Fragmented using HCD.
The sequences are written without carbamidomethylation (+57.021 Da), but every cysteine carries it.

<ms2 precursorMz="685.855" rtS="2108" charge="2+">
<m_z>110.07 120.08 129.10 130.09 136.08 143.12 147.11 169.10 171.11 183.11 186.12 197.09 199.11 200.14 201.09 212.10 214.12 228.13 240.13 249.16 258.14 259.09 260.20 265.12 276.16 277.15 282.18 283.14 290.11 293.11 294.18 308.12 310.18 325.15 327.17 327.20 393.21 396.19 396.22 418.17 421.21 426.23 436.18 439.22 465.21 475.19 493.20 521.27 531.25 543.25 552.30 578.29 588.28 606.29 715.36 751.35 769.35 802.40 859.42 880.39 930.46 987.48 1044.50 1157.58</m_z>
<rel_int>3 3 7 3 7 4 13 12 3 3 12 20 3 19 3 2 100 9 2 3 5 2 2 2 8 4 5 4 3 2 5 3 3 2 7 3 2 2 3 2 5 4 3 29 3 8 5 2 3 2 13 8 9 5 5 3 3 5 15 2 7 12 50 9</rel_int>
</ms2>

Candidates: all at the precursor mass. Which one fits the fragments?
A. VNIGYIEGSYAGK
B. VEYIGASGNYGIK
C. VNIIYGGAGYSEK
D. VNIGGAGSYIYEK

Pick D, VNIGGAGSYIYEK. Matches among the b and y ions: 6 for A, 2 for B, 6 for C and 13 for D.

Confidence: 0.99
Fragment ions: [(129.10, "y1-H2O"), (130.09, "y1-NH3"), (136.08, "imm. Y"), (143.12, "internal IG-CO"), (147.11, "y1"), (171.11, "internal IG"), (186.12, "a2"), (197.09, "b2-NH3"), (200.14, "internal NI-CO"), (214.12, "b2"), (228.13, "internal NI"), (249.16, "internal YI-CO"), (258.14, "y2-H2O"), (265.12, "internal YE-CO"), (276.16, "y2"), (277.15, "internal YI"), (290.11, "internal GSY-H2O"), (293.11, "internal YE"), (308.12, "internal GSY"), (310.18, "b3-NH3"), (327.20, "b3"), (421.21, "y3-H2O"), (439.22, "y3"), (552.30, "y4"), (715.36, "y5"), (802.40, "y6"), (859.42, "y7"), (930.46, "y8"), (987.48, "y9"), (1044.50, "y10"), (1157.58, "y11")]